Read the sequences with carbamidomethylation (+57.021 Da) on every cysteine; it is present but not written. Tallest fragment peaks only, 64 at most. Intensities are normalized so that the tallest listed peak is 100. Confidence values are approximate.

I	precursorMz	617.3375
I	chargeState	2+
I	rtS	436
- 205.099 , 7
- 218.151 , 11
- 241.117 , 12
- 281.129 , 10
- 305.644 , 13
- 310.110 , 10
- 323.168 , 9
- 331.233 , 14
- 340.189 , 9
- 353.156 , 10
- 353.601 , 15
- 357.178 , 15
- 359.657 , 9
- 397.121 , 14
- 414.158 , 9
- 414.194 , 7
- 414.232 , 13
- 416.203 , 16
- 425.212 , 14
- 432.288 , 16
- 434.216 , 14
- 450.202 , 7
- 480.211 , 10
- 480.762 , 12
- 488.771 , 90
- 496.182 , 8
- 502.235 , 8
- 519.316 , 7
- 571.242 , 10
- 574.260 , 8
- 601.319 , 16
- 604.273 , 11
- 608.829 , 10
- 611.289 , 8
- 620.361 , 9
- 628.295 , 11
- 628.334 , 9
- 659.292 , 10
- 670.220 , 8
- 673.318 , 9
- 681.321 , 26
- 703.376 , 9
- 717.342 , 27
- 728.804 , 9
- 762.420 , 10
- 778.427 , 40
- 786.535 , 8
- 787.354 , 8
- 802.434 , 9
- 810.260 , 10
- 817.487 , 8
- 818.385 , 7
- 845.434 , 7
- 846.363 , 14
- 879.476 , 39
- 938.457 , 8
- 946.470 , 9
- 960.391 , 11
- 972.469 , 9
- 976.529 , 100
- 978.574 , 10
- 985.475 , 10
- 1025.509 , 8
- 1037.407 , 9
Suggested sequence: KEPTGTTSTAIK
How sure: almost certain
Competing matches: -
Modifications: none
Chemical formula: C52H92N14O20
Mass error: -0.6 ppm
Explained intensity: 38%
Cleavages seen: 7 of 11
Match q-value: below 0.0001
Precursor neutral mass: 1232.660 Da
Peak labels:
b(2)-NH3	241.12
y(3)	331.23
int PTGT	357.18
y(4)	432.29
y(10)^2	488.77
y(5)	519.32
parent-NH3^2	608.83
y(6)	620.36
y(8)	778.43
y(9)	879.48
y(10)	976.53

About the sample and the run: The protein sample was treated with trypsin for digestion. The peptides were measured on timsTOF Pro.